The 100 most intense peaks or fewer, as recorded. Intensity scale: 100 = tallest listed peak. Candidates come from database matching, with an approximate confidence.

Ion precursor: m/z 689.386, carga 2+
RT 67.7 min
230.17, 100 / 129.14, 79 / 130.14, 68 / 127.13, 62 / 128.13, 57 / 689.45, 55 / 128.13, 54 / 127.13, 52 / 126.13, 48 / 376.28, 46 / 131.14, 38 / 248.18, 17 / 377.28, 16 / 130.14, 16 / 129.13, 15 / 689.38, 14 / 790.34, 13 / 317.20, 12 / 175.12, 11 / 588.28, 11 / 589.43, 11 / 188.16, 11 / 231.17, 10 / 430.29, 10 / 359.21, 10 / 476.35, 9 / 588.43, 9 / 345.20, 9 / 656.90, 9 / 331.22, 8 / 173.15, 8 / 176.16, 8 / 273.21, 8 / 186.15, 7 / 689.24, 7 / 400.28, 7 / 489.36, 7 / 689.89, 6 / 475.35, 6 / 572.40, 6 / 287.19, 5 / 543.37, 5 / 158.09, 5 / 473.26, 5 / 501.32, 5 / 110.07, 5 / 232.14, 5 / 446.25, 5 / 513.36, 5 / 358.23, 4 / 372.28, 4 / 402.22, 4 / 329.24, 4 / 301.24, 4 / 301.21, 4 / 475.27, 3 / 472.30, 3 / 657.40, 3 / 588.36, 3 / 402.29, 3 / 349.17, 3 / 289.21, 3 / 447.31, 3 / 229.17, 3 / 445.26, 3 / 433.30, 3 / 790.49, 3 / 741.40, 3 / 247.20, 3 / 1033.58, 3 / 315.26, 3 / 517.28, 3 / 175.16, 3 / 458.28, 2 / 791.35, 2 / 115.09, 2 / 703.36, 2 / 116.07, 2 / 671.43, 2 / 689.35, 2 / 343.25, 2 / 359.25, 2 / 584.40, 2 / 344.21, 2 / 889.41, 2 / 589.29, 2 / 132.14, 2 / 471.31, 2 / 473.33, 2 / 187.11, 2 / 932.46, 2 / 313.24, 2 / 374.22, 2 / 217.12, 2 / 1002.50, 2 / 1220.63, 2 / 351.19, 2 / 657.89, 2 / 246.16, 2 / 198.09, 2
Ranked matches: {"[TMT6plex]-DGADSDVLK[TMT6plex]": "very strong, 99%"}
Modified residues: a TMT 6/10/11-plex tag on the N-terminus and a TMT 6/10/11-plex tag on K9; Chemical formula: C53[13C]8H102N12[15N]2O21; Calculated monoisotopic mass: 1376.7553 Da; Matched intensity: 69%; Bonds covered: 7 of 8; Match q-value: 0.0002; Species: Emiliania huxleyi
Explained peaks: tag reporter 126.13 | tag reporter 127.13 | tag reporter 127.13 | tag reporter 128.13 | tag reporter 128.13 | tag reporter 129.13 | tag reporter 129.14 | tag reporter 130.14 | tag reporter 130.14 | tag reporter 131.14 | tag reporter iso1 132.14 | tag ion 230.17 | tag ion iso1 231.17 | a1 317.20 | b1 345.20 | y1-17 359.25 | a2 374.22 | y1 376.28 | y1 iso1 377.28 | b2 402.22 | a3 445.26 | b3 473.26 | y2 489.36 | b4 588.28 | y3 588.43 | b4 iso1 589.29 | p(2+) 689.38 | p(2+) iso1 689.89 | b6 790.34 | y5 790.49 | b6 iso1 791.35 | b7 889.41 | b8 1002.50 | y8 1033.58

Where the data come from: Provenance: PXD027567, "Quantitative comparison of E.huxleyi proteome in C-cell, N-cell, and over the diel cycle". The sample under study is from Emiliania huxleyi. Proteins were digested with trypsin. The instrument in this experiment was Q Exactive HF; ions were fragmented by HCD.